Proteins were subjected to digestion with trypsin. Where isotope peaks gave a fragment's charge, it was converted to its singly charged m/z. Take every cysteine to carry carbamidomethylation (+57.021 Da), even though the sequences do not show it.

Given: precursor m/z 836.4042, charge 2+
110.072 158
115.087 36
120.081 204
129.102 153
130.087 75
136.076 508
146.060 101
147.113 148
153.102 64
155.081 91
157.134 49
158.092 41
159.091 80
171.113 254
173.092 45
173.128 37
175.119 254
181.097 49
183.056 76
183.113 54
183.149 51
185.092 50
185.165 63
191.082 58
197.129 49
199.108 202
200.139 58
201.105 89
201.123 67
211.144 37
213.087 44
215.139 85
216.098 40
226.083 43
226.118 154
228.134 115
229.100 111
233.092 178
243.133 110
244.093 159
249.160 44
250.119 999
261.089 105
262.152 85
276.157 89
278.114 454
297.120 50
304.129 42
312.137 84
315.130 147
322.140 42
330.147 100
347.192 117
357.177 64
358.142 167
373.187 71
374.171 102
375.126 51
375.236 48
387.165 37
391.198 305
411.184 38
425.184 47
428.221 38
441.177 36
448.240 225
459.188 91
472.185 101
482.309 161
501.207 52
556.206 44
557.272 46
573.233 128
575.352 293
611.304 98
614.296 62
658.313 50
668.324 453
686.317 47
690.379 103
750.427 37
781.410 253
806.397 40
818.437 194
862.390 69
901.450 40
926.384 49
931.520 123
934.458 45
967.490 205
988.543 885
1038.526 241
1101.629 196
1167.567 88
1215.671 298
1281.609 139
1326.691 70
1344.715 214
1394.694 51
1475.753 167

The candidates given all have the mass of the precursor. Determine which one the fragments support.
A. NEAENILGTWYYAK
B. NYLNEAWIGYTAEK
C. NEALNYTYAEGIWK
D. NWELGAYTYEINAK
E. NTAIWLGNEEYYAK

The answer is B.

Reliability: secure
Identified fragments:
129.102	y1-H2O
130.087	y1-NH3
136.076	imm(Y)
147.113	y1
159.091	imm(W)
250.119	a2
261.089	b2-NH3
276.157	y2
278.114	b2
297.120	NEA-H2O internal
304.129	GYT-H2O internal
315.130	NEA internal
322.140	GYT internal
347.192	y3
357.177	LNE internal
373.187	b3-H2O
374.171	b3-NH3
387.165	EAW internal
391.198	b3
448.240	y4
501.207	NEAW internal
611.304	y5
668.324	y6
781.410	y7
967.490	y8
1038.526	y9
1167.567	y10
1281.609	y11
1394.694	y12